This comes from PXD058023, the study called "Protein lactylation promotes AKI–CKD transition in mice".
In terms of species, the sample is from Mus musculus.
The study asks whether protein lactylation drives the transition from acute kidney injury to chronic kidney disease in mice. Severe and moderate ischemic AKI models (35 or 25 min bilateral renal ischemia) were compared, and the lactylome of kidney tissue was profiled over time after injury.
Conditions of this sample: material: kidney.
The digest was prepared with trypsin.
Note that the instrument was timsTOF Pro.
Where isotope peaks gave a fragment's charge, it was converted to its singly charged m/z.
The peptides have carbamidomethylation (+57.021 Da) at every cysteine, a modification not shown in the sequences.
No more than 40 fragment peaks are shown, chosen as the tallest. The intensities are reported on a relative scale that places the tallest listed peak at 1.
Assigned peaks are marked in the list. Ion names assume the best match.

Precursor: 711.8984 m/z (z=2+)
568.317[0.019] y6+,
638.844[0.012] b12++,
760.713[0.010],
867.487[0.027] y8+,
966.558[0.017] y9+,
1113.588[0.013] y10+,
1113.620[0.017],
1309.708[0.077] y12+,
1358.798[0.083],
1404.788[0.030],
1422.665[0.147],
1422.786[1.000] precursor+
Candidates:
  LPVM(+15.99)VWIHGGGLK (90%)
Molecular formula: C67H107N17O15S
Theoretical neutral mass: 1421.7853 Da
Precursor mass error: -2.2 ppm
Explained intensity: 80%
Bond coverage: 6 of 12
Source protein: Carboxylesterase 1F (Ces1f, Q91WU0)
Location: 133-145
Precursor neutral mass: 1421.782 Da
Order not shown by the fragments: P2-V3, W6-I7, H8-L12